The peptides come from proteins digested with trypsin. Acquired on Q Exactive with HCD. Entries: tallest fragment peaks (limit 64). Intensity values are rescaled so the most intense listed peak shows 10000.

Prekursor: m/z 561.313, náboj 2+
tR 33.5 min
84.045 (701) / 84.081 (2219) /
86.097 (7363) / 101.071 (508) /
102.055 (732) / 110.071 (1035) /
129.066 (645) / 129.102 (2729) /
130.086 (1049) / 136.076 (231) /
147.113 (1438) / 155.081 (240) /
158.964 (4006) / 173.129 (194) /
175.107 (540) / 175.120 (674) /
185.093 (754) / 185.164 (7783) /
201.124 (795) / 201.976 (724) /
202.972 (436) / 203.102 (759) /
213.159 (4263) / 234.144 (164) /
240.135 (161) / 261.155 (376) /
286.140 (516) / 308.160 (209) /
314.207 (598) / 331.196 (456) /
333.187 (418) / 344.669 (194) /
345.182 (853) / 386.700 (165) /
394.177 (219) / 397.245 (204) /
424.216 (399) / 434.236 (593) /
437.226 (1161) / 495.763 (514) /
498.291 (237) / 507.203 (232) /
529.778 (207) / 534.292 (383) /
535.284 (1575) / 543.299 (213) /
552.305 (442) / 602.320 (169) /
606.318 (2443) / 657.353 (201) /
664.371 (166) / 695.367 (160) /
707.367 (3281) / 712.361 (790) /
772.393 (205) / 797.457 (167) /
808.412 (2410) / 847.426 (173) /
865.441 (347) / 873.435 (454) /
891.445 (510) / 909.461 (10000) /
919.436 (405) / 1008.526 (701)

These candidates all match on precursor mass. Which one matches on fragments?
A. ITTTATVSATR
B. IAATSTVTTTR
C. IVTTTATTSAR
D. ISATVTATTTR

(C)
How many b and y ions does each candidate match? 3 for A, 2 for B, 11 for C and 3 for D.

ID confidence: 99%
Explained peaks:
mz,ion
86.10,imm L/I
173.13,int VT-CO
175.11,int TT-CO
175.12,y1
185.09,int TT-H2O
185.16,a2
201.12,int VT
203.10,int TT
213.16,b2
314.21,b3
333.19,y3
345.18,y7-H2O(2+)
397.25,b4-H2O
434.24,y4
495.76,y10-H2O(2+)
498.29,b5-H2O
535.28,y5
552.31,parent-H2O(2+)
606.32,y6
707.37,y7
808.41,y8
891.45,y9-H2O
909.46,y9
1008.53,y10